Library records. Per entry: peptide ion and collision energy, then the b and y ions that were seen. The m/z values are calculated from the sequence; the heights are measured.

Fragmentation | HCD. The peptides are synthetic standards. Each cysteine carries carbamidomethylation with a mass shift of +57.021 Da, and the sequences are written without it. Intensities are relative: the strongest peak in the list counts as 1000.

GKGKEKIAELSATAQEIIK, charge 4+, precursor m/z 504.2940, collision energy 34
(147.113 : 1000) y1
(186.124 : 490) b2
(187.144 : 30) y3^2+
(260.197 : 600) y2
(314.692 : 50) b6^2+
(315.695 : 70) y5^2+
(351.213 : 100) y6^2+
(371.240 : 170) b4
(373.281 : 260) y3
(381.224 : 80) b11^3+
(401.737 : 70) y7^2+
(404.903 : 30) b12^3+
(406.753 : 80) b8^2+
(437.256 : 20) y8^2+
(438.586 : 50) b13^3+
(462.265 : 160) b14^3+
(471.274 : 360) b9^2+
(500.283 : 110) b5
(502.324 : 530) y4
(504.951 : 30) b15^3+
(527.816 : 390) b10^2+
(571.332 : 460) b11^2+
(606.851 : 460) b12^2+
(610.351 : 30) y17^3+
(628.378 : 120) b6
(630.382 : 660) y5
(657.375 : 210) b13^2+
(692.893 : 80) b14^2+
(701.419 : 620) y6
(741.462 : 80) b7
(756.923 : 40) b15^2+
(802.467 : 260) y7
(821.444 : 70) b16^2+
(822.464 : 40) y15^2+
(873.504 : 90) y8
(941.541 : 70) b9
(1054.625 : 40) b10

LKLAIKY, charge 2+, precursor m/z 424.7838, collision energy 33
(182.081 : 500) y1
(242.186 : 750) b2
(310.176 : 1000) y2
(355.270 : 170) b3
(368.242 : 240) y6^2+
(423.260 : 220) y3
(426.307 : 340) b4
(494.297 : 270) y4
(539.392 : 80) b5
(607.381 : 680) y5
(667.487 : 20) b6
(735.476 : 230) y6

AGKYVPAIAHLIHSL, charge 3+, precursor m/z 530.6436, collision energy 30
(110.071 : 490) H immonium
(129.066 : 60) b2
(132.102 : 420) y1
(219.134 : 590) y2
(235.142 : 290) y4^2+
(257.161 : 140) b3
(308.676 : 100) b6^2+
(344.195 : 50) b7^2+
(356.193 : 300) y3
(360.214 : 210) y6^2+
(395.732 : 150) y7^2+
(400.737 : 40) b8^2+
(420.224 : 280) b4
(436.255 : 20) b9^2+
(452.274 : 110) y8^2+
(469.277 : 130) y4
(487.793 : 20) y9^2+
(504.785 : 160) b10^2+
(519.293 : 350) b5
(536.319 : 1000) y10^2+
(561.327 : 190) b11^2+
(582.361 : 150) y5
(585.853 : 200) y11^2+
(616.345 : 50) b6
(617.869 : 190) b12^2+
(667.385 : 130) y12^2+
(686.398 : 120) b13^2+
(687.382 : 450) b7
(719.420 : 220) y6
(729.914 : 40) b14^2+
(790.457 : 190) y7
(800.466 : 110) b8
(871.504 : 110) b9
(903.541 : 50) y8
(974.578 : 30) y9
(1071.631 : 150) y10
(1234.731 : 20) b12